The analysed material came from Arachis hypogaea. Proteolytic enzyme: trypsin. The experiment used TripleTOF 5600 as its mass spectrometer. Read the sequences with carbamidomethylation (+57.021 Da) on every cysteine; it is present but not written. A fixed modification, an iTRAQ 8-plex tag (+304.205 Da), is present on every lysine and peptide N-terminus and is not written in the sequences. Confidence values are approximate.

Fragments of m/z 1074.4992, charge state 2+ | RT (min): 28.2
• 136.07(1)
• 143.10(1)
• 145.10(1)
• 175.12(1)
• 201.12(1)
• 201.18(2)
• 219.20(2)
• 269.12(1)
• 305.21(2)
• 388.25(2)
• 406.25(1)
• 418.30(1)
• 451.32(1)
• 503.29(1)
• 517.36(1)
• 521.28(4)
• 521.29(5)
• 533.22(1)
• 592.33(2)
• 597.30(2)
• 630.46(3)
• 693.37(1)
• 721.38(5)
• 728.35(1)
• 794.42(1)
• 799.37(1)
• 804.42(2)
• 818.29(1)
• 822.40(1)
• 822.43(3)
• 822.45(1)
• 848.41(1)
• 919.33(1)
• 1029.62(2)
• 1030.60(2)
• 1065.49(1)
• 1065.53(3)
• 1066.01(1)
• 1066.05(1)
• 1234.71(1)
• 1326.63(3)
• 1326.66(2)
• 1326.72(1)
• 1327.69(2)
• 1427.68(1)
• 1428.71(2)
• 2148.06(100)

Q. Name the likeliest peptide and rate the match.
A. TDAETPSTELAMSFTSR (secure, 99%)

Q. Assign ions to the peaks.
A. 175.12 (y1), 597.30 (y5), 728.35 (y6), 799.37 (y7), 1326.63 (y12), 1427.68 (y13), 521.29 (b2), 592.33 (b3), 721.38 (b4), 822.43 (b5), 503.29 (b2-18), 804.42 (b5-18), 1065.53 (precursor-18^2), 1066.01 (precursor-17^2), 2148.06 (precursor)

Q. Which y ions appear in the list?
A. y1, y5, y6, y7, y12 and y13.

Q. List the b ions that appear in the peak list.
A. b2, b3, b4 and b5.

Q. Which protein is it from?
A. Uncharacterized protein (Ahy_A07g033568, A0A445C9V3), residues 1334 to 1350 (shared; other genes: 5).

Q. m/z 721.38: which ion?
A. m/z 721.38 = b4; the first 4 residues (TDAE), charge 1+.